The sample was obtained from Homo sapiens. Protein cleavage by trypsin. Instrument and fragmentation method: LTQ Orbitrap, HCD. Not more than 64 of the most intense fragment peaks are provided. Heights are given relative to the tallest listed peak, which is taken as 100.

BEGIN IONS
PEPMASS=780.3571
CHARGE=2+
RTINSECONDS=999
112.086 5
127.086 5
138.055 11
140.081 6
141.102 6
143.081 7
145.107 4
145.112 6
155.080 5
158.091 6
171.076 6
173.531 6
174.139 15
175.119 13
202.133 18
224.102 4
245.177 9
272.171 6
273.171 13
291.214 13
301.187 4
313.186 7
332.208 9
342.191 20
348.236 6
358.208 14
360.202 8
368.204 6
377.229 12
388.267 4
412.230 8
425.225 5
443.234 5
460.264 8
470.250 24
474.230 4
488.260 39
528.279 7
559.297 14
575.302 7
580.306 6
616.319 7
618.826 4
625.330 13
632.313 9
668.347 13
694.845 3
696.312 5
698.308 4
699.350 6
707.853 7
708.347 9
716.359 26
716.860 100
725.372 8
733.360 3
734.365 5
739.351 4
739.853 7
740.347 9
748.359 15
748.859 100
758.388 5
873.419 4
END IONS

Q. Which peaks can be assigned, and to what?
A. 175.12 = y1; 272.17 = y2; 696.31 = y6; 202.13 = b1; 273.17 = b2; 360.20 = b3; 488.26 = b4; 559.30 = b5; 616.32 = b6; 158.09 = y1-NH3; 412.23 = y4-CH4SO; 632.31 = y6-CH4SO; 733.36 = y7-CH4SO; 342.19 = b3-H2O; 470.25 = b4-H2O; 174.14 = a1; 245.18 = a2; 332.21 = a3; 460.26 = a4; 748.36 = precursor-CH4SO^2; 112.09 = imm(R-NH3)

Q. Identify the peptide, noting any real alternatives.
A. [iTRAQ4plex]-GASQAGM[Oxidation]TGYGM[Oxidation]PR - 0.99

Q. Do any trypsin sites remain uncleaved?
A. The peptide contains none.

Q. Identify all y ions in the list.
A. y1, y2 and y6.